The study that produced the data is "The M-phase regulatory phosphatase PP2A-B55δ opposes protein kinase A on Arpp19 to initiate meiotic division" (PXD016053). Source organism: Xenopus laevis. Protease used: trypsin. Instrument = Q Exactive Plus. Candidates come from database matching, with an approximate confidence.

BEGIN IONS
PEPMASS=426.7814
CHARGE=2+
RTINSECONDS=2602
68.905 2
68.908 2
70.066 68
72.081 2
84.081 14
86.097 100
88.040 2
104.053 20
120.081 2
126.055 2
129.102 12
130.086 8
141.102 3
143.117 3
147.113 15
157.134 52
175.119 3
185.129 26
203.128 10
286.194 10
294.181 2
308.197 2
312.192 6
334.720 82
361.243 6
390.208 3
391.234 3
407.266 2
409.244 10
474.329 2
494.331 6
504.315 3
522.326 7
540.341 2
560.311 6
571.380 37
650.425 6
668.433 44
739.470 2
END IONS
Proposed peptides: {"LAPPLTIK": "99%"}
Modified residues: none | Calculated monoisotopic mass: 851.5480 Da | Error: +0.2 ppm | Explained intensity: 87% | Cleavages seen: 6 of 7 | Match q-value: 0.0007
Assignments: imm L/I 86.097 | y6++ 334.720 | imm P 70.066 | a2+ 157.134 | y6+ 668.433 | y5+ 571.380 | b2+ 185.129 | y1+ 147.113 | imm K-NH3 84.081 | y1-H2O+ 129.102 | y5++ 286.194 | int. PPLT 409.244 | y1-NH3+ 130.086 | int. PPLTI 522.326 | y3+ 361.243 | int. PLT 312.192 | y6-H2O+ 650.425 | int. PPL 308.197 | y7+ 739.470 | int. PLT-H2O 294.181 | y4+ 474.329